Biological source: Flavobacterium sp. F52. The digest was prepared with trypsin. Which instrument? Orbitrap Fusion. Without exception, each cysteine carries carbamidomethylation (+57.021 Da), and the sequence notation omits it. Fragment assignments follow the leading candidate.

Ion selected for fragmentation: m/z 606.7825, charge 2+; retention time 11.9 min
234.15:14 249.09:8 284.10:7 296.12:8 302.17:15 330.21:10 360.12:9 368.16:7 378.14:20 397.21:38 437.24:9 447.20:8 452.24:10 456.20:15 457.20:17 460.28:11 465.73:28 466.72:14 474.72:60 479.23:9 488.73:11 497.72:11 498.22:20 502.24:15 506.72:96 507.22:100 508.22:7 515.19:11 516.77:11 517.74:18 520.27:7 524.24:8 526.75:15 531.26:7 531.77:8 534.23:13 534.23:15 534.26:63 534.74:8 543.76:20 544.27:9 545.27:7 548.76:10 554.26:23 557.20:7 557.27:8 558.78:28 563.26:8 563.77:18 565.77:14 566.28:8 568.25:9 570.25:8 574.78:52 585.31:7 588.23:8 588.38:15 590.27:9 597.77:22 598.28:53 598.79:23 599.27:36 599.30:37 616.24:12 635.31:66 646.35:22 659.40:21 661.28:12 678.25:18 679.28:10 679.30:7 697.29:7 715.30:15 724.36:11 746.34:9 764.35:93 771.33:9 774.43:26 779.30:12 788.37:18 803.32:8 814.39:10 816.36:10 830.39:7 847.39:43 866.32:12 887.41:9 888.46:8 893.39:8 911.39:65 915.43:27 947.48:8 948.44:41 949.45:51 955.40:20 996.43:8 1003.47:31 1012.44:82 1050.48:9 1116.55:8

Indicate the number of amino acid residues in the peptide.
Residues: 10.

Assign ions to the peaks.
234.15: y2 +SK; 397.21: y3 +Y; 534.26: y4 +H; 635.31: y5 +T; 764.35: y6 +E; 911.39: y7 +M[Oxidation]; 456.20: y7(2+); 1012.44: y8 +T; 506.72: y8(2+); 563.26: y9(2+) +L; 302.17: b3 +SLT; 679.30: b6 +M[Oxidation]ET; 816.36: b7 +H; 746.34: y6-H2O; 847.39: y7-CH4SO; 893.39: y7-H2O; 447.20: y7-H2O(2+); 948.44: y8-CH4SO; 474.72: y8-CH4SO(2+); 497.72: y8-H2O(2+); 498.22: y8-NH3(2+); 531.26: y9-CH4SO(2+); 554.26: y9-H2O(2+); 661.28: b6-H2O; 574.78: p-CH4SO(2+); 597.77: p-H2O(2+); 598.28: p-NH3(2+); 368.16: ETH internal; 515.19: M[Oxidation]ETH internal; 507.22: y8(2+) iso1; 531.77: y9-CH4SO(2+) iso1

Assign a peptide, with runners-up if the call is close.
SLTM[Oxidation]ETHYSK, probability 99%